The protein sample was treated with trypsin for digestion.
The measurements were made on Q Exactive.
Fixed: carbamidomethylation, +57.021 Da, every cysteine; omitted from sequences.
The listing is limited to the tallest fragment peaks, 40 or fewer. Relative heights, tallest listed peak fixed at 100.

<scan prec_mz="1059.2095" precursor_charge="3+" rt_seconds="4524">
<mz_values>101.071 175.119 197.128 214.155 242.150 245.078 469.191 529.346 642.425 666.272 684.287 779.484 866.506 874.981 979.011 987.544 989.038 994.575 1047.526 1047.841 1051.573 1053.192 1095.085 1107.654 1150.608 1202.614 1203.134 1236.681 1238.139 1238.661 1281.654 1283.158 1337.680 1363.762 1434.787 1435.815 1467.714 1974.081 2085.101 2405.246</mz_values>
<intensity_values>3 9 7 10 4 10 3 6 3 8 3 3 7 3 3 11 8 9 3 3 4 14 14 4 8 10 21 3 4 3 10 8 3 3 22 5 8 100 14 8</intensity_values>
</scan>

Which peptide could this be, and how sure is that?
QLDEQSASQSQPQSQVAQQIQSHLQLLR
Reliability: 0.99

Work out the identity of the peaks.
101.071 [a1]; 175.119 [y1]; 214.155 [a2]; 242.150 [b2]; 469.191 [b4-NH3]; 529.346 [y4]; 642.425 [y5]; 684.287 [b6-NH3]; 779.484 [y6]; 866.506 [y7]; 874.981 [y15^2+]; 979.011 [y17-NH3^2+]; 987.544 [y17^2+]; 994.575 [y8]; 1051.573 [y18^2+]; 1053.192 [parent-H2O^3+]; 1095.085 [y19^2+]; 1107.654 [y9]; 1150.608 [y20-NH3^2+]; 1202.614 [y21^2+]; 1238.139 [y22^2+]; 1281.654 [y23^2+]; 1363.762 [y11]; 1434.787 [y12]; 1467.714 [y26^2+]; 1974.081 [y17]; 2085.101 [y18-NH3]

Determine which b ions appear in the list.
b2.

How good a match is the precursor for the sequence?
The theoretical value, m/z 1059.2079, yields a relative error of +1.5 ppm.

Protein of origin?
Accessory gland protein Acp36DE (Acp36DE, Q9V3R1), residues 415 to 442.